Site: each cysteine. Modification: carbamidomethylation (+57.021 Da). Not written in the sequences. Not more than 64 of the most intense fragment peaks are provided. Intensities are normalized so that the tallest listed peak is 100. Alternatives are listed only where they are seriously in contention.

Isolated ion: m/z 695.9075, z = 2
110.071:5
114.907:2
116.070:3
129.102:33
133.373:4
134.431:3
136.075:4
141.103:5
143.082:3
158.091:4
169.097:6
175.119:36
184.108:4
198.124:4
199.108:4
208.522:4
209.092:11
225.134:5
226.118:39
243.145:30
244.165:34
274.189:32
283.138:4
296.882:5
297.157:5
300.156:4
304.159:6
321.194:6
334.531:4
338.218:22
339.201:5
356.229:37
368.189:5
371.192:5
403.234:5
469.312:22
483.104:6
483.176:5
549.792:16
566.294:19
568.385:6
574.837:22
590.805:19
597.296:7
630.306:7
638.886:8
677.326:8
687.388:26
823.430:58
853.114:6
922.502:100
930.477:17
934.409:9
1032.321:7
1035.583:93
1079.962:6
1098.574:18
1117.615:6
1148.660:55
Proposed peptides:
#1 NKLIVKEYEVR - 99%
Modified residues: none
Calculated mass: 1389.7980 Da
Share of listed intensity explained: 69%
Protein: Testis-specific Y-encoded-like protein 1 (TSPYL1, Q9H0U9)
Protein's organism: Homo sapiens
Identified fragments:
- 136.075: imm. Y
- 158.091: y1-NH3
- 175.119: y1
- 225.134: b2-H2O
- 226.118: b2-NH3
- 243.145: b2
- 274.189: y2
- 338.218: b3-H2O
- 339.201: b3-NH3
- 356.229: b3
- 403.234: y3
- 469.312: b4
- 566.294: y4
- 568.385: b5
- 574.837: y9 2+
- 638.886: y10 2+
- 677.326: y5-H2O
- 687.388: precursor-NH3 2+
- 823.430: y6
- 922.502: y7
- 1035.583: y8
- 1117.615: b9
- 1148.660: y9

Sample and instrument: The sample analysed here came from Homo sapiens. Enzyme used for proteolysis: trypsin. Note that fragmentation was by HCD.